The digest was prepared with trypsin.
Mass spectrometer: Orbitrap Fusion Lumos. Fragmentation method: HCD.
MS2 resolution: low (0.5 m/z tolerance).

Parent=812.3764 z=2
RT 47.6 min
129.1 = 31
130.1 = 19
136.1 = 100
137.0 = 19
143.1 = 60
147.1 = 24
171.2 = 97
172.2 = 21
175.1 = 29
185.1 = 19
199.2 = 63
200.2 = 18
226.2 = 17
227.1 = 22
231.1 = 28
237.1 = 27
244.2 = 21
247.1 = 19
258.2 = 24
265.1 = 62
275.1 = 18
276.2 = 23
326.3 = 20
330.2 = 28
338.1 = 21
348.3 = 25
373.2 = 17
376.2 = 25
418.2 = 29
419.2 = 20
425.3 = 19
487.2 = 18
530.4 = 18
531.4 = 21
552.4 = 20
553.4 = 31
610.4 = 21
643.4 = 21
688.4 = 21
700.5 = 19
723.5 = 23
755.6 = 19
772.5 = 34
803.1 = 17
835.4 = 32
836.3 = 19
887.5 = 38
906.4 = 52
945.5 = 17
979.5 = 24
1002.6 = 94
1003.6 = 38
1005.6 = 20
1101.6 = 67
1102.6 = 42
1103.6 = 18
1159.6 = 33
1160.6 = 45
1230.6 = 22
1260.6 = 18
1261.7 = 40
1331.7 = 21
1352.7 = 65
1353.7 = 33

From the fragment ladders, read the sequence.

The precursor m/z of 812.3764 at charge 2+ translates to a neutral mass of 1622.738 Da.

y ladder (C-terminus first), start = water + proton (19.018):
y1 175.1: +156.1 = R
y ion 530.4: +355.3 = a gap of unknown composition
y ion 643.4: +113.0 = L/I
y ion 772.5: +129.1 = E
y ion 887.5: +115.0 = D
y ion 1002.6: +115.1 = D
y ion 1101.6: +99.0 = V
y ion 1230.6: +129.0 = E
y ion 1331.7: +101.1 = T
How far from the last y ion to MH+? 292.0 = maybe E + Y; order not shown

Combined: {292.0}TEVDDEL{355.3}R. These steps give only the mass of each gap. L stands for leucine or isoleucine, which have the same mass.

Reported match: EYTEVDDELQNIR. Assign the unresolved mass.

292.0 = EY (calculated 292.106)
355.3 = QNI (calculated 355.186)
The peptide's calculated mass is 1622.742 Da.

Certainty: firm, 99%
Ions assigned:
| m/z | ion |
|---|---|
| 175.1 | y1 |
| 530.4 | y4 |
| 643.4 | y5 |
| 772.5 | y6 |
| 887.5 | y7 |
| 1002.6 | y8 |
| 1101.6 | y9 |
| 1230.6 | y10 |
| 1331.7 | y11 |
| 275.1 | b2-18 |
| 376.2 | b3-18 |
| 265.1 | a2 |
| 136.1 | imm. Y |
| 1003.6 | y8 13C |
| 1102.6 | y9 13C |